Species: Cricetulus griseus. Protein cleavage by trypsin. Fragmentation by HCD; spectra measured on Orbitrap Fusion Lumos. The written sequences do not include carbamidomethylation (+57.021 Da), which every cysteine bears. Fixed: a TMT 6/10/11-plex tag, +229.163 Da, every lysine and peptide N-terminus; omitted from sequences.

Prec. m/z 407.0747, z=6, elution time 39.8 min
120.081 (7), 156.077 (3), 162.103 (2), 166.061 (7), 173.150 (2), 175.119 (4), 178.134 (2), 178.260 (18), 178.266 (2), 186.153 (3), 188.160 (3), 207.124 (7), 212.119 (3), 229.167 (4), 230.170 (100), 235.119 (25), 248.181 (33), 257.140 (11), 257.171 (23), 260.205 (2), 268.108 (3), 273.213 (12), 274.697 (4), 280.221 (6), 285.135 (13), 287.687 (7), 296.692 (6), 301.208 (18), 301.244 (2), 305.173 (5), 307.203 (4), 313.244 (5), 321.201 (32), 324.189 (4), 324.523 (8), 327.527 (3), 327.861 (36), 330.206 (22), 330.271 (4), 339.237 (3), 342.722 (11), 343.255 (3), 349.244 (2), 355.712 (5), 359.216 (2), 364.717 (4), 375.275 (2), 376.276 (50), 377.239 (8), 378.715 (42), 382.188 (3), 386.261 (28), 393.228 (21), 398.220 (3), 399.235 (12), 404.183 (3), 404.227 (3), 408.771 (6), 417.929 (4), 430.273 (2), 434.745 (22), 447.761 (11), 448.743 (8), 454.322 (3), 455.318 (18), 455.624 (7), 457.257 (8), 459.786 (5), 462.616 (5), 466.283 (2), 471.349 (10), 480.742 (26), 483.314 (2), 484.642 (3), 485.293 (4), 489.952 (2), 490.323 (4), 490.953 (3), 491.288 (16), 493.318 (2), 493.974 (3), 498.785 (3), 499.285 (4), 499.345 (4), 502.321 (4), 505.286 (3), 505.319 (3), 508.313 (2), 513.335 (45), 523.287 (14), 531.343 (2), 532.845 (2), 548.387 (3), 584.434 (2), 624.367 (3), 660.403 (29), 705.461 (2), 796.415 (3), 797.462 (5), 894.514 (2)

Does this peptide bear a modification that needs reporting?
Yes, it is modified: deamidation on N5 and oxidation on M7.

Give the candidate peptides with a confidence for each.
APSRN[Deamidated]GM[Oxidation]ILKPHFHK
Match confidence: 99%

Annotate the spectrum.
  120.08 imm F
  230.17 whole tag
  257.17 y_2^2
  273.21 a_1
  301.21 b_1
  321.20 b_4^2
  376.28 y_1
  378.72 b_5^2
  382.19 int PHF
  398.22 b_6-H2O^2
  399.24 y_4^2
  417.93 y_6^3
  447.76 y_5^2
  455.62 y_7^3
  480.74 b_7^2
  485.29 b_3
  493.32 y_8^3
  513.34 y_2
  584.43 int ILK
  624.37 b_4-NH3
  660.40 y_3
  705.46 int LKPH
  796.42 b_6-NH3
  797.46 y_4
  894.51 y_5